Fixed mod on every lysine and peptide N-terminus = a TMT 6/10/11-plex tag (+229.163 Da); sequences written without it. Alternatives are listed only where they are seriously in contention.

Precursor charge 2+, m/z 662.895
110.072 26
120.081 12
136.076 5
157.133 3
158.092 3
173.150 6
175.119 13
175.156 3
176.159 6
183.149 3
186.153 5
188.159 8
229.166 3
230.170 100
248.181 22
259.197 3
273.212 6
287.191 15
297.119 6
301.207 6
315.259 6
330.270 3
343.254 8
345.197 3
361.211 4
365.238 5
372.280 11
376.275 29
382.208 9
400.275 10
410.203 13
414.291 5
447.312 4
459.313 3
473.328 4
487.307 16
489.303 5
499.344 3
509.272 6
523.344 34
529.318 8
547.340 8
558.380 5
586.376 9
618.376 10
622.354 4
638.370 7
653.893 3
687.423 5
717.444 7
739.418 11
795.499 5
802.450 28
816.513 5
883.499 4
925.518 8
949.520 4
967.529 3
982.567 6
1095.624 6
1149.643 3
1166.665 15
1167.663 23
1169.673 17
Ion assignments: 230.170 intact tag, 523.344 y2, 376.275 y1, 802.450 b6, 487.307 b3, 287.191 b1, 120.081 imm(F), 739.418 y4, 372.280 a2, 400.275 b2, 586.376 b4, 925.518 y6, 638.370 y3, 687.423 b5, 558.380 a4, 361.211 y4-H2O++, 949.520 b7, 259.197 a1, 459.313 a3, 653.893 precursor-H2O++
Candidates, best first: {"GLSVTDFK": "high, 99%"}
PTMs: only the fixed ones
Elemental formula: C55[13C]8H103N11[15N]2O17
Monoisotopic mass: 1323.7804 Da
Explained intensity: 49%
Cleavages seen: 7 of 7
Organism: Equus caballus
Measured neutral mass: 1323.775 Da

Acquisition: Taxon: Equus caballus. Experimental condition: strain: Warmblood; material: gluteus medius muscle; mixed groups: myofibrillar myopathy and control horses in one TMT10 set; extract: RIPA buffer protein extract, tryptic peptides. Enzyme used for proteolysis: trypsin. Instrument for these spectra: Q Exactive HF.